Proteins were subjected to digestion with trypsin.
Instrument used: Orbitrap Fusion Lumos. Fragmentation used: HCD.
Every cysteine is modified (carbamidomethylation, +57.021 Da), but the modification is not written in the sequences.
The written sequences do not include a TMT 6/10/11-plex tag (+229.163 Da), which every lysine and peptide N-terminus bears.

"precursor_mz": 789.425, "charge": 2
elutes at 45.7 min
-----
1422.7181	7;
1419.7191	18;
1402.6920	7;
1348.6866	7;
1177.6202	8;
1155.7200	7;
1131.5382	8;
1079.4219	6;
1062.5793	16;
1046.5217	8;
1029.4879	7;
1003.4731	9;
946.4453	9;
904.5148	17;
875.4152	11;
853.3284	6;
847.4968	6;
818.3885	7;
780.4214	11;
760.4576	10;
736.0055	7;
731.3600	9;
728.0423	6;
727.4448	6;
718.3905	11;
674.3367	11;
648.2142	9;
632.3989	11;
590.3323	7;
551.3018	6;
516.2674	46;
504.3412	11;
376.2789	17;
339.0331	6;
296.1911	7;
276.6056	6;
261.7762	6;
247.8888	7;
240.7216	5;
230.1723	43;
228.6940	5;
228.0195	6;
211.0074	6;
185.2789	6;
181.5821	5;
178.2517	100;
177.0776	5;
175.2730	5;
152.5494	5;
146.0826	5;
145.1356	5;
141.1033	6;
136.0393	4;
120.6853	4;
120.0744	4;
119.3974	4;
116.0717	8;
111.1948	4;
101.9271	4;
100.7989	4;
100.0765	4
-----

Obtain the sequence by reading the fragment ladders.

Precursor neutral mass is 1576.835 Da (m/z 789.425, charge state 2+).

Beginning at water plus a proton (19.018), read the y ions from the C-terminus:
y1 376.2789: +357.2611 = K(+229.16)
y(n) 504.3412: +128.0623 = a gap, perhaps Q, or A + G
y(n) 632.3989: +128.0577 = a gap, perhaps Q, or A + G
y(n) 760.4576: +128.0587 = a gap, perhaps Q, or A + G
y(n) 847.4968: +87.0392 = S
y(n) 904.5148: +57.0180 = G
y(n) 1062.5793: +158.0645 = a gap, perhaps A + S, or G + T
y(n) 1177.6202: +115.0409 = D
MH+ - last y ion: 400.22 = a gap, perhaps G + N, after taking off the terminal +229.16

b ions, from the N-terminus, starting at a proton (1.007):
b(n) 516.2674: +515.2601 = an open gap
b(n) 674.3367: +158.0693 = a gap, perhaps A + S, or G + T
b(n) 731.3600: +57.0233 = G
b(n) 818.3885: +87.0285 = S
b(n) 875.4152: +57.0267 = G
b(n) 946.4453: +71.0301 = A
b(n) 1003.4731: +57.0278 = G
b(n) 1131.5382: +128.0651 = a gap, perhaps Q, or A + G
Gap between the last b ion and the whole peptide (MH+, less water): 428.29 = a gap, perhaps A + K(+229.16)

b 1003.4731 plus y 504.3412 differs from the neutral mass plus two protons by 71.04 = A
b 1131.5382 plus y 504.3412 differs from the neutral mass plus two protons by 57.03 = G
b 1131.5382 plus y 376.2789 differs from the neutral mass plus two protons by 71.03 = A

What the steps support is {400.22}D{158.0693}GSGAGAGAK; they leave the rest open.

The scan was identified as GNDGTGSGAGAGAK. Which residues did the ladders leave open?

The gap of 400.22 is (+229.16)-GN, calculated 400.227.
The gap of 158.0693 is GT, calculated 158.069.
Calculated mass 1576.821 Da; observed 1576.835 Da.

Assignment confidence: 0.99
Fragment ions:
ion	m/z
whole tag	230.1723
y1	376.2789
y3	504.3412
b3	516.2674
y5	632.3989
b5	674.3367
b6	731.3600
y7	760.4576
prec-H2O 2+	780.4214
b7	818.3885
y8	847.4968
b8	875.4152
y9	904.5148
b9	946.4453
b10	1003.4731
y11	1062.5793
b12	1131.5382
y12	1177.6202